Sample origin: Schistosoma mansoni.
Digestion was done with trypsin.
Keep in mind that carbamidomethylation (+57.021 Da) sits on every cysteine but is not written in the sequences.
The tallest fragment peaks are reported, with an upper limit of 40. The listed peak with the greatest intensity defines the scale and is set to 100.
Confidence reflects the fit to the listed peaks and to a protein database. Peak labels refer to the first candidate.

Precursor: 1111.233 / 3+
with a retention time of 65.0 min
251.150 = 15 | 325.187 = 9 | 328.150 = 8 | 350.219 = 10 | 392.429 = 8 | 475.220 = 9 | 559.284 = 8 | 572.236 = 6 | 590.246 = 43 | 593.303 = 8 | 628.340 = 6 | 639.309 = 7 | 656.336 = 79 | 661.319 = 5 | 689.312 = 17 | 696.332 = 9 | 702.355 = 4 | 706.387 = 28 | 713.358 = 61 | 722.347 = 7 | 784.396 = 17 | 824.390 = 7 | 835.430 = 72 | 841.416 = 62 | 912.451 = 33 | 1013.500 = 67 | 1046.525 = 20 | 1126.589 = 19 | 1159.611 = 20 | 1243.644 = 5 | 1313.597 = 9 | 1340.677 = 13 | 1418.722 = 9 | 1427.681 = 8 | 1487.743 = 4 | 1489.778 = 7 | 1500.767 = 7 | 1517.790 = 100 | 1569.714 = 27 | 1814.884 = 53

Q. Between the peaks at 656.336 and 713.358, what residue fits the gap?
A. gap=57.022; residue=glycine (G); residue mass=57.021

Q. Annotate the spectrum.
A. 559.28 [y5] | 656.34 [y6 +P] | 713.36 [y7 +G] | 784.40 [y8 +A] | 841.42 [y9 +G] | 912.45 [y10 +A] | 1013.50 [y11 +T] | 1126.59 [y12 +I] | 1340.68 [y14 +DV] | 1487.74 [y15 +F] | 1814.88 [y18 +PTE] | 251.15 [b2 +IH] | 350.22 [b3 +V] | 593.30 [b5 +EN] | 706.39 [b6 +L] | 835.43 [b7 +E] | 1046.53 [b9 +PN] | 1159.61 [b10 +I] | 1418.72 [b13 +TTG] | 1517.79 [b14 +V] | 639.31 [y6-NH3] | 696.33 [y7-NH3] | 824.39 [y9-NH3] | 1500.77 [b14-NH3] | 325.19 [int PNI] | 328.15 [int PTE] | 475.22 [int PTEF] | 590.25 [int PTEFD] | 689.31 [int PTEFDV]

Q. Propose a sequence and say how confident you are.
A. IHVENLEPNITTGVPTEFDVITAGAGPPNNSK (prob. 99%)

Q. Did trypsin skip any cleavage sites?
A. Count: 0.